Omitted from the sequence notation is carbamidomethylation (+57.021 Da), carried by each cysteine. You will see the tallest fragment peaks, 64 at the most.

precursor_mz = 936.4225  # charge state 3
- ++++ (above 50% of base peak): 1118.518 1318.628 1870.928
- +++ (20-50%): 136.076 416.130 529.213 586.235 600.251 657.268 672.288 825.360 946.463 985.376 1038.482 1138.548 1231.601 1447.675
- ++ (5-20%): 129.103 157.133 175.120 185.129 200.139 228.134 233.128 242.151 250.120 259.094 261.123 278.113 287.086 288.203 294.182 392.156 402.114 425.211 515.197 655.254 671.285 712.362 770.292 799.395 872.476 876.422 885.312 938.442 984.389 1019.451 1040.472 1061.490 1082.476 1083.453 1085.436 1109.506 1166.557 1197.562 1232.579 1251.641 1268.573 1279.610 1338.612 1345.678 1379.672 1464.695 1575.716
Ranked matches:
1. [Acetyl]-DEEIAALVVDNGSGMCKAGFAGDDAPR (confidence 0.90)
Calculated mass: 2806.2538 Da
Error: -2.9 ppm
Matched intensity: 16%
Bond coverage: 7 of 26
Protein match: Actin, cytoplasmic 1 (actba, Q7ZVI7)
Residues: 2-28
Precursor neutral mass: 2806.246 Da
Stretches of unproven order: D1-E2, L7-A25
Fragment assignments: 175.12 y1; 259.09 a2; 287.09 b2; 416.13 b3; 529.21 b4; 600.25 b5; 671.29 b6; 1109.51 b22-NH3²⁺; 1268.57 b25²⁺; 1338.61 b13-NH3

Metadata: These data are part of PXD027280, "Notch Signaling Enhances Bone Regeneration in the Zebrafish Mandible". This one is from Danio rerio. Conditions of this sample: material: regenerating mandible tissue. Peptides were generated by digestion with trypsin. The instrument in this experiment was Q Exactive HF. The software merged each recognised isotope cluster into one peak at charge 1.